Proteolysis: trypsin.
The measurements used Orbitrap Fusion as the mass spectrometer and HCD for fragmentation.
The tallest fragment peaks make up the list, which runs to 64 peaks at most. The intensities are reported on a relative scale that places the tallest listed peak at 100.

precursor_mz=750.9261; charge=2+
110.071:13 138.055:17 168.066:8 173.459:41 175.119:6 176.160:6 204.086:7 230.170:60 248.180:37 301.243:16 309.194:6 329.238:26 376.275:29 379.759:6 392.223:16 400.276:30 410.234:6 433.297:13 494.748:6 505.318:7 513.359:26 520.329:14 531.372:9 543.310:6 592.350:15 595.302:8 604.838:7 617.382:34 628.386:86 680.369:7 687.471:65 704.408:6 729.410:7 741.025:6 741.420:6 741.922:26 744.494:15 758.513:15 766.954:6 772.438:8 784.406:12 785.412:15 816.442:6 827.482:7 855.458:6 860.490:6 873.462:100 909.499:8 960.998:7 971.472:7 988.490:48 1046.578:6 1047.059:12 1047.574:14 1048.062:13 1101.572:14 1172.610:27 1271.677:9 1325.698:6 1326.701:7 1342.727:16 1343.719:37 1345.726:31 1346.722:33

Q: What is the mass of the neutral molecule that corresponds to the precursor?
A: 1499.838 Da, from (m/z − 1.00728) × 2.

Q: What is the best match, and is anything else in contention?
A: (+229.16)-VALN(+0.98)GSHSEK(+229.16)
Probability correct: 0.99
Not ruled out: n/a

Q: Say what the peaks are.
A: y6 at 873.462, b4 at 628.386, tag ion at 230.170, y7 at 988.490, b2 at 400.276, y1 at 376.275, y9 at 1172.610, b3 at 513.359, prec-H2O²⁺ at 741.922, b1 at 329.238, a1 at 301.243, y3 at 592.350, y8 at 1101.572, imm(H) at 110.071, b6 at 772.438, b7 at 909.499, y2 at 505.318, y4 at 729.410, y6-H2O at 855.458, y5 at 816.442, y7²⁺ at 494.748